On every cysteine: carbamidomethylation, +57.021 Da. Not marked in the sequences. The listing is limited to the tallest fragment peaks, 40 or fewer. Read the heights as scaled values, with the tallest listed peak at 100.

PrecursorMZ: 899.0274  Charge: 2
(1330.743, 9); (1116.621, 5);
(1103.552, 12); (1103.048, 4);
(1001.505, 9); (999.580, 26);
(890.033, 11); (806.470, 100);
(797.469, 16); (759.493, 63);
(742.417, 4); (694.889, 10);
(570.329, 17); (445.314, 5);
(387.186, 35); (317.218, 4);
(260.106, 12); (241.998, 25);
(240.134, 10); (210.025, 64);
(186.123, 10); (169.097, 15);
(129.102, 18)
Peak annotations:
* 317.218 = y3
* 445.314 = y4
* 1116.621 = y10
* 1330.743 = y12
* 806.470 = y15^2
* 186.123 = b2
* 797.469 = b15^2
* 129.102 = y1-H2O
* 169.097 = b2-NH3
* 890.033 = prec-H2O^2
Peptide call: GKPIATIKDELADKLGK
Confidence: high, 90%
Formula: C80H141N21O25 | Theoretical neutral mass: 1796.0407 Da | Share of listed intensity explained: 40% | Bonds covered: 6 of 16 | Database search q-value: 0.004 | Species: Pseudomonas putida | Observed mass: 1796.040 Da | Order not fixed by the main ion series: G1-K2, P3-A5, T6-I7, K8-D13, G16-K17

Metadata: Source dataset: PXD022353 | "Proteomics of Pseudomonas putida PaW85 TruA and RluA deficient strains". This sample is of Pseudomonas putida KT2440 origin. Experimental condition: strain: PaW85 (KT2440 isogenic); material: whole cells; genotype: truA deletion; medium: M9 glucose + casamino acids; time: mid-log phase. Cleavage enzyme: trypsin. Spectra were acquired on LTQ Orbitrap XL.